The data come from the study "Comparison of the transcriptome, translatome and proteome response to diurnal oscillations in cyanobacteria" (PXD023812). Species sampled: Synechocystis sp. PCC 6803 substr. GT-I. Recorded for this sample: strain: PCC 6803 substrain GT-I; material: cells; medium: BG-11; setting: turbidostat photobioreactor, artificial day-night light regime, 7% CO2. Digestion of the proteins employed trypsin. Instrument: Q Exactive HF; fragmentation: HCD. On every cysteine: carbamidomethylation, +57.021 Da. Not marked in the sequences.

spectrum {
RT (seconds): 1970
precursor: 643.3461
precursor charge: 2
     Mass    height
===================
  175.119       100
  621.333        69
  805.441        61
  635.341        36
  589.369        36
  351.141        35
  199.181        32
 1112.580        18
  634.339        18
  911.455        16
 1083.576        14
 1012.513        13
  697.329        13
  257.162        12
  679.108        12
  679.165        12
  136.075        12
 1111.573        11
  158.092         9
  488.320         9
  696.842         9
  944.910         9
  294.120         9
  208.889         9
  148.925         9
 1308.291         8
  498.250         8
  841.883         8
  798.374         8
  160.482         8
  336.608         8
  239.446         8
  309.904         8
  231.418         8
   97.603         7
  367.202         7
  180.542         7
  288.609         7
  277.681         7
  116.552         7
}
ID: RN[-17.0265]GGISETITVR [0.65]
Precursor neutral mass: 1284.678 Da
Matched peaks: {"158.092": "y1-NH3", "175.119": "y1", "257.162": "y2-NH3", "294.120": "b3-NH3", "351.141": "b4-NH3", "488.320": "y4", "498.250": "b10-NH3++", "589.369": "y5", "634.339": "p-H2O++", "697.329": "b7", "798.374": "b8", "805.441": "y7", "911.455": "b9", "1012.513": "b10", "1083.576": "a11", "1111.573": "b11"}